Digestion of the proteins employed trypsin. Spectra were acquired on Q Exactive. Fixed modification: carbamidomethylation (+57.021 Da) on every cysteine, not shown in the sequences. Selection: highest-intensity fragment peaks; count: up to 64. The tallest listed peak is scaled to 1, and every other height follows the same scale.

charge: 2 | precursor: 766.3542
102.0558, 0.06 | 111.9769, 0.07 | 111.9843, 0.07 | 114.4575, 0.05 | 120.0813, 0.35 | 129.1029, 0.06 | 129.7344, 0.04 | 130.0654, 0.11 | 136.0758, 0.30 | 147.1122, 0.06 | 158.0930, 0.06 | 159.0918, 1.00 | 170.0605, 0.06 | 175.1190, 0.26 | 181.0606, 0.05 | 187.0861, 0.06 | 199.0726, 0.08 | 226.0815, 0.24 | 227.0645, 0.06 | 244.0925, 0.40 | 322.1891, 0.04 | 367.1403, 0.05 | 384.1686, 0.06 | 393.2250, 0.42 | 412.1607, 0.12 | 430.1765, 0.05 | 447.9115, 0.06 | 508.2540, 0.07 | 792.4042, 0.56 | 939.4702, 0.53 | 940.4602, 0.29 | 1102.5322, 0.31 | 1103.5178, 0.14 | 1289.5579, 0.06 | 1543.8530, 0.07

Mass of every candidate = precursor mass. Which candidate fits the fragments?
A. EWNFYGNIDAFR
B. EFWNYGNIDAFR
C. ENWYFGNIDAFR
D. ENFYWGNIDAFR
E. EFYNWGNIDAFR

The answer is C.

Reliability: 99%
Peak assignments:
159.0918 → W immonium
792.4042 → y7
939.4702 → y8
393.2250 → y3
244.0925 → b2
120.0813 → F immonium
1102.5322 → y9
136.0758 → Y immonium
175.1190 → y1
226.0815 → b2-H2O
412.1607 → b3-H2O
508.2540 → y4
102.0558 → a1
158.0930 → y1-NH3
227.0645 → b2-NH3
430.1765 → b3
322.1891 → y2